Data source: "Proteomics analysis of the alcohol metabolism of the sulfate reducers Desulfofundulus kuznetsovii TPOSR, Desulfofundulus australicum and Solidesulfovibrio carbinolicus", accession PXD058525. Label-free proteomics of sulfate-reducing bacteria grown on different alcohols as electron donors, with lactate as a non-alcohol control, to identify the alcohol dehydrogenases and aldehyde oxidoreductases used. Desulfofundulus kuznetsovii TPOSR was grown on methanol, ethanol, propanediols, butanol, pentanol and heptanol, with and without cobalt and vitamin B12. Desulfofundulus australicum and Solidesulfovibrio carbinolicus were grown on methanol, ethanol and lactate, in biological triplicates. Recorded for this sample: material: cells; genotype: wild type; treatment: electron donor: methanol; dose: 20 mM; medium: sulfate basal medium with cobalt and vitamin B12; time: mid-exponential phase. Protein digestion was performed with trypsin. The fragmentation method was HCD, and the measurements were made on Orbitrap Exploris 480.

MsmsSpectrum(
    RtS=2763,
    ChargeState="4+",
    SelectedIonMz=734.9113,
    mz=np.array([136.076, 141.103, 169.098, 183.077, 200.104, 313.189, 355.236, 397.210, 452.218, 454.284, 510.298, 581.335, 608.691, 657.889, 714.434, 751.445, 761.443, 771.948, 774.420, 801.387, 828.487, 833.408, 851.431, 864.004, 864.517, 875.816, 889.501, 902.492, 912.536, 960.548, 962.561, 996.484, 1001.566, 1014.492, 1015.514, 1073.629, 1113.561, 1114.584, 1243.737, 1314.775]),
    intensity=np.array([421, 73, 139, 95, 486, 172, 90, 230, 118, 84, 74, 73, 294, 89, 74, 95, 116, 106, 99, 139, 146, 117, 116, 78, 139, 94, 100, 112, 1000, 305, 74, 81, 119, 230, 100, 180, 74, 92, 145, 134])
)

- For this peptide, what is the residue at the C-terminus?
  That is lysine (K).

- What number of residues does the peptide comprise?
  It has 29 residues.

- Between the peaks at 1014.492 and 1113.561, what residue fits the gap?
  The interval measures 99.069 and matches valine (V), residue mass 99.068.

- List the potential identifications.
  {"AQLPEGPASYVPALDLAGLIAQGHIHGLK": "high"}

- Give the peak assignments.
  y4 at 454.284, y7 at 761.443, y8 at 889.501, y9 at 960.548, y10 at 1073.629, y12 at 1243.737, y13 at 1314.775, y13(2+) at 657.889, y14(2+) at 714.434, y15(2+) at 771.948, y16(2+) at 828.487, y17(2+) at 864.004, y18(2+) at 912.536, y18(3+) at 608.691, b2 at 200.104, b3 at 313.189, b9 at 851.431, b10 at 1014.492, b11 at 1113.561, b2-NH3 at 183.077, b9-H2O at 833.408, b10-H2O at 996.484, internal-PA-CO at 141.103, internal-PA at 169.098, internal-LAGL at 355.236, internal-LPEG at 397.210, internal-PEGPA at 452.218, internal-PALDL at 510.298, internal-PALDLA at 581.335, imm. Y at 136.076

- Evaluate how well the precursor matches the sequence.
  Error in ppm: +8.2 (calculated m/z 734.9053).

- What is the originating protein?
  Hydroxylamine reductase (hcp, A0A4P6I3Q1, Solidesulfovibrio carbinolicus), residues 101 to 129.